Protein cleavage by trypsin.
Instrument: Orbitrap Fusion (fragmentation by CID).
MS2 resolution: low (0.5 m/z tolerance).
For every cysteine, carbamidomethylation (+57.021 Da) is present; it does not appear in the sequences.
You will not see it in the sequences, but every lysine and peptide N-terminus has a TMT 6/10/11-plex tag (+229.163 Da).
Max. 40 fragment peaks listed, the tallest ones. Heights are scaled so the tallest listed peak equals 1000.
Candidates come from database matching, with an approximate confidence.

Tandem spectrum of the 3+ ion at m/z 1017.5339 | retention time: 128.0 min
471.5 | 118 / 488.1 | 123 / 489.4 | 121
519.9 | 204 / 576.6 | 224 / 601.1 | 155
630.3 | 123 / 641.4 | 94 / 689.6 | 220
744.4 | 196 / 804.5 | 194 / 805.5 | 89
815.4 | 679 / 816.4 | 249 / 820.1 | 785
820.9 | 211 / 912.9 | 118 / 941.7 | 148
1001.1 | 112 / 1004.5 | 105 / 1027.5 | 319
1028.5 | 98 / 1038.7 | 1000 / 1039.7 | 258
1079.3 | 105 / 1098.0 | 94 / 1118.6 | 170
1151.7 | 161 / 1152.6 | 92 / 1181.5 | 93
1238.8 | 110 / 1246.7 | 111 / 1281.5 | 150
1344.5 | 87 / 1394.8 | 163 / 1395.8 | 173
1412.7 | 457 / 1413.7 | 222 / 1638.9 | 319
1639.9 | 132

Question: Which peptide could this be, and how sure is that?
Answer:
1. SEIANAPDGAGSLPCTELPHDLSLK - firm, 99%

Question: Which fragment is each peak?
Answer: 471.5 y6^2, 489.4 y2, 519.9 y7^2, 576.6 y3 or y8^2, 630.3 b4, 641.4 b12-H2O^2 or y9^2, 689.6 y4, 744.4 b5, 804.5 y5, 805.5 y5+i, 815.4 b6, 816.4 b6+i, 820.1 y12^2, 941.7 y6 or b17-H2O^2, 1027.5 b8, 1028.5 b8+i, 1038.7 y7, 1039.7 y7+i, 1118.6 y19^2, 1151.7 y8, 1152.6 y8+i, 1181.5 b21^2, 1246.7 y22^2, 1412.7 b13, 1413.7 b13+i, 1638.9 y12, 1639.9 y12+i

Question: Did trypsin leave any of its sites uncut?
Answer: None present.

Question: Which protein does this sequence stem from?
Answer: Reticulon-4 (RTN4, Q9NQC3), residues 898 to 922.